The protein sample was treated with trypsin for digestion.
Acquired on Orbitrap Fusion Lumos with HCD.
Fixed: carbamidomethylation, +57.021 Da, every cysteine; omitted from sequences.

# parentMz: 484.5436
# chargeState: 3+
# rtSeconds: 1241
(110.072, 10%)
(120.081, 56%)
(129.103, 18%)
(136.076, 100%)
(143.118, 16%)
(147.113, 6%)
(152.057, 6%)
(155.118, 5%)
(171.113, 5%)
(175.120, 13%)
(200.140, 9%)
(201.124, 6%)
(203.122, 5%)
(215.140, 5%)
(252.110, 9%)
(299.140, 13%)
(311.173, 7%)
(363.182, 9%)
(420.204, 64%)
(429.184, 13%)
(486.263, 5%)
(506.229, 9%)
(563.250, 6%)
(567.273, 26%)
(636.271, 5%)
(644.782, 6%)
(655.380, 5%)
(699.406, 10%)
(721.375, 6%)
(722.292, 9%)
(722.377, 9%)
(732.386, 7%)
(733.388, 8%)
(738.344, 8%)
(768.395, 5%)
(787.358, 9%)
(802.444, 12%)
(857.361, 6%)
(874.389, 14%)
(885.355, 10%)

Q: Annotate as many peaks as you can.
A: 110.072 imm. H, 120.081 imm. F, 136.076 imm. Y, 175.120 y1, 252.110 NH internal, 299.140 a2, 363.182 y3, 420.204 y4, 429.184 y8-NH3^2, 506.229 y9^2, 563.250 y10^2, 567.273 y5, 636.271 y11-NH3^2, 644.782 y11^2, 722.292 b6, 787.358 y7, 857.361 y8-NH3, 874.389 y8, 885.355 b7

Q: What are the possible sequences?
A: YYNHSGYFGGMR (prob. 0.99)

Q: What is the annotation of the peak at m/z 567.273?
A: m/z 567.273 is y5: the last 5 residues (FGGMR), charge 1+.

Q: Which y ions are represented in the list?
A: y1, y3, y4, y5, y7, y8, y9, y10 and y11.

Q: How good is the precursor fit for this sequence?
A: The m/z calculates to 484.5435, so the error is +0.1 ppm.